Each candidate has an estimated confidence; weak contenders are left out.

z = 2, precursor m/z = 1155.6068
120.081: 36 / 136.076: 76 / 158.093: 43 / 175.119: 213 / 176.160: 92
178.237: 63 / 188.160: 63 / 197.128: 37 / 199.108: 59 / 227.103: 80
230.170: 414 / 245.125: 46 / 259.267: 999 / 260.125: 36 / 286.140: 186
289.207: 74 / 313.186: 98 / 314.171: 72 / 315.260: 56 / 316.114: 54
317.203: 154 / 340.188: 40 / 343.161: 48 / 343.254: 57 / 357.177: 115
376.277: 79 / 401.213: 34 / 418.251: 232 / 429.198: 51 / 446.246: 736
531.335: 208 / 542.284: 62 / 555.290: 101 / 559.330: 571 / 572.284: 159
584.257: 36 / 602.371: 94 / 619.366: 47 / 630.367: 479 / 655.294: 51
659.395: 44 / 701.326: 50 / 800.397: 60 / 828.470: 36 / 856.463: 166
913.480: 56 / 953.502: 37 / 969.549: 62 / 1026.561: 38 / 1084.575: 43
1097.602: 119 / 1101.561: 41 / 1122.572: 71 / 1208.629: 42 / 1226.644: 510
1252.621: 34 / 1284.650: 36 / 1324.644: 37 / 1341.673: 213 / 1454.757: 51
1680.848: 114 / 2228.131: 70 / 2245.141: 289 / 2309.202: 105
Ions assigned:
immonium F 120.081
immonium Y 136.076
y1-NH3 158.093
y1 175.119
internal-PE-CO 199.108
internal-PE 227.103
whole tag 230.170
y2-NH3 245.125
a1 289.207
internal-ELA 314.171
internal-N(deam)EA 316.114
b1 317.203
internal-PEI 340.188
a2 418.251
internal-IN(deam)EA 429.198
b2 446.246
a3 531.335
b3 559.330
y4 572.284
internal-PEIN(deam)E 584.257
a4 602.371
b4 630.367
internal-PEIN(deam)EA 655.294
y5 701.326
y6 800.397
a6 828.470
b6 856.463
y7 913.480
b7 969.549
y8 1026.561
b8 1084.575
y9 1097.602
y10-H2O 1208.629
y10 1226.644
b10 1284.650
y11-NH3 1324.644
y11 1341.673
y12 1454.757
y14 1680.848
Call: (tmt)-SELAPEIN(deam)EALIVEFYSR
Confidence: 0.99
PTMs: a TMT 6/10/11-plex tag on the N-terminus and deamidation on N8; Theoretical neutral mass: 2309.1994 Da; Intensity explained: 66%; Precursor neutral mass: 2309.199 Da; Stretches of unproven order: P5-E6, F15-S17

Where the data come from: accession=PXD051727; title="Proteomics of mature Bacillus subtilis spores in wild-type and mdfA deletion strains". Organism of origin: Bacillus subtilis PY79. Experimental condition: strain: PY79; material: mature spores; extract: high pH reversed-phase peptide fraction; fraction: 2. Peptides were produced with trypsin as the protease. Instrument of acquisition: Orbitrap Fusion.